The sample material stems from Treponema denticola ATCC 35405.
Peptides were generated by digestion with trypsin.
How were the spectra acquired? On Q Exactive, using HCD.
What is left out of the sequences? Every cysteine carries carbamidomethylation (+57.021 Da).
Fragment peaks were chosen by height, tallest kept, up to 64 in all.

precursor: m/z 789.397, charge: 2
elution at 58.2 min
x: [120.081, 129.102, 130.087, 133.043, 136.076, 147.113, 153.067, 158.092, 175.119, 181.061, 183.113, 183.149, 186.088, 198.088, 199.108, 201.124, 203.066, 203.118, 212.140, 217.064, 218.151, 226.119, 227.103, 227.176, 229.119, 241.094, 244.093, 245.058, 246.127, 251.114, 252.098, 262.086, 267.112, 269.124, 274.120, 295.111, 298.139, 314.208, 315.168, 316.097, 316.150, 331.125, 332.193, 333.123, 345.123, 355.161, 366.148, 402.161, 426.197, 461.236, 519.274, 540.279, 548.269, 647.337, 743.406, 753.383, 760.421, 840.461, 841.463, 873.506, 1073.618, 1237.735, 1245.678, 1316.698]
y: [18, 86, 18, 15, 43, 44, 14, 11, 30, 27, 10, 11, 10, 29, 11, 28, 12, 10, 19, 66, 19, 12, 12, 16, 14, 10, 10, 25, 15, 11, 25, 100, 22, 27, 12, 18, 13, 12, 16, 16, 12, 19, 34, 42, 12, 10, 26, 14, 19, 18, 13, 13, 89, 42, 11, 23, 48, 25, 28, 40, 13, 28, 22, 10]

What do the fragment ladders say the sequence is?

For precursor m/z 789.397 and charge 2+: neutral mass 1576.779 Da.

The y ladder begins at 19.018 (water plus a proton) and is read from the C-terminus:
y1 147.113: +128.095 = K
y2 218.151: +71.038 = A
y3 332.193: +114.042 = N
y4 461.236: +129.043 = E
y5 548.269: +87.033 = S
y6 647.337: +99.068 = V
y7 760.421: +113.084 = L/I
y8 873.506: +113.085 = L/I
y10 1073.618: +200.112 = a gap consistent with L/I + S, or T + V
y12 1245.678: +172.060 = a gap consistent with D + G
y13 1316.698: +71.020 = A
Spacing between the final y ion and MH+: 261.09 = a gap consistent with C(+57.02) + T, or M(+15.99) + N

Take a proton (1.007) as the start and read the b series from the N-terminus:
b2 262.086: +261.079 = a gap consistent with C(+57.02) + T, or M(+15.99) + N
b3 333.123: +71.037 = A

Partial sequence: [261.079 Da]A[172.060 Da][200.112 Da]LLVSENAK. L is written for L/I.

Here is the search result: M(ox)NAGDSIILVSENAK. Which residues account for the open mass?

M(ox)N weighs 261.078, for the gap of 261.079.
GD weighs 172.048, for the gap of 172.060.
SI weighs 200.116, for the gap of 200.112.
The whole peptide comes to 1576.777 Da, against 1576.779 measured.

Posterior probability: 99%
Fragment assignments:
b2: 262.086
y5: 548.269
y1-H2O: 129.102
y7: 760.421
y1: 147.113
b3: 333.123
y6: 647.337
y8: 873.506
y3: 332.193
b2-CH4SO: 198.088
y2-NH3: 201.124
b3-CH4SO: 269.124
b2-NH3: 245.058
y12: 1245.678
int(SEN): 331.125
y2: 218.151
y4: 461.236
y1-NH3: 130.087
int(II): 227.176
y3-NH3: 315.168
b3-NH3: 316.097
int(SENA): 402.161
y10: 1073.618
int(DSI-H2O): 298.139
int(DS): 203.066
int(DSI): 316.150
int(SII): 314.208
int(NA-CO): 158.092
int(NA): 186.088
int(EN): 244.093
y13: 1316.698